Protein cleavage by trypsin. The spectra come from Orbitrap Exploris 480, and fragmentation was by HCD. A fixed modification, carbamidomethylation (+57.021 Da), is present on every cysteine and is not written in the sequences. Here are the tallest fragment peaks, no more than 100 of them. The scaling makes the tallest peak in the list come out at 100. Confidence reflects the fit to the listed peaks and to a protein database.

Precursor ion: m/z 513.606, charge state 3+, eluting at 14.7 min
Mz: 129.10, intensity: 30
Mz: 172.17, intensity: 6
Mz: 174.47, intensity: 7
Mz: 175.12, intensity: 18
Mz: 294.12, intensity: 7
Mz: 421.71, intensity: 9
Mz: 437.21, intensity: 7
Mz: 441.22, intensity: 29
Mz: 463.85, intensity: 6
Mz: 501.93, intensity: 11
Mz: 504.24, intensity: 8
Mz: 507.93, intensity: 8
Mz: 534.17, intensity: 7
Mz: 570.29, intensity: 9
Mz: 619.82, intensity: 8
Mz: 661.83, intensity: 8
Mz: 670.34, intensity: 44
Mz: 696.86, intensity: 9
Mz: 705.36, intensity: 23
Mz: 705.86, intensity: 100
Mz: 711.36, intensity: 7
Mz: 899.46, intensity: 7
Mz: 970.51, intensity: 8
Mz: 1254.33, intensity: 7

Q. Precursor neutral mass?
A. Multiplying (m/z − 1.00728) by 3 gives a neutral mass of 1537.796 Da.

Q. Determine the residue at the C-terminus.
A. Arginine [R].

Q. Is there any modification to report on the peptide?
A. No, none to report.

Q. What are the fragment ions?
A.
175.12	y1 +R
441.22	y3 +HE
570.29	y9++
619.82	y10++ +V
670.34	y11++ +T
705.86	y12++ +A
661.83	y11-NH3++
696.86	y12-H2O++
507.93	parent-NH3+++

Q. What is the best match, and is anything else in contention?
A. KATVGLRQEDHER
Confidence in the match: 99%

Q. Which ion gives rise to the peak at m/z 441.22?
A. Identity of m/z 441.22: y3 - the last 3 residues (HER), charge 1+.